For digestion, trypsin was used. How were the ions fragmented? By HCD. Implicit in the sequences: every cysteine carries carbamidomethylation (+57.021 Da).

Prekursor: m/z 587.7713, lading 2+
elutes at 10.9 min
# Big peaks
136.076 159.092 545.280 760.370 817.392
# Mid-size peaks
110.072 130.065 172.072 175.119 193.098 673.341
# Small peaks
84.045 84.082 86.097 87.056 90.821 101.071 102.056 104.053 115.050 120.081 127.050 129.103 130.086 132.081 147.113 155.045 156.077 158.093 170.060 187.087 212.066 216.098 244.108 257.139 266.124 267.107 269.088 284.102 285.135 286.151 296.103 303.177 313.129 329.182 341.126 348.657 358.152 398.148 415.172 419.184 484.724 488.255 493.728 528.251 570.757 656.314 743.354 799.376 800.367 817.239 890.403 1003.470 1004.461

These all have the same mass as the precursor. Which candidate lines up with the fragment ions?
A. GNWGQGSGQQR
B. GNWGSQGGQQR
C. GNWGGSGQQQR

Option B. Matched b and y ion counts: 9 for A, 11 for B and 8 for C.

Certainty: almost certain, 99%
Fragment matches: y1 (175.119), y2 (303.177), y4 (488.255), y5 (545.280), y6 (673.341), y7 (760.370), y8 (817.392), y9 (1003.470), b2 (172.072), b3 (358.152), b4 (415.172), y1-NH3 (158.093), y2-NH3 (286.151), y5-NH3 (528.251), y6-NH3 (656.314), y8-H2O (799.376), y8-NH3 (800.367), y9-NH3++ (493.728), b2-NH3 (155.045), b3-NH3 (341.126), b4-NH3 (398.148), internal-GG (115.050), internal-SQ (216.098), internal-WG (244.108), imm Q-NH3 (84.045), imm N (87.056), imm Q (101.071), imm W (159.092)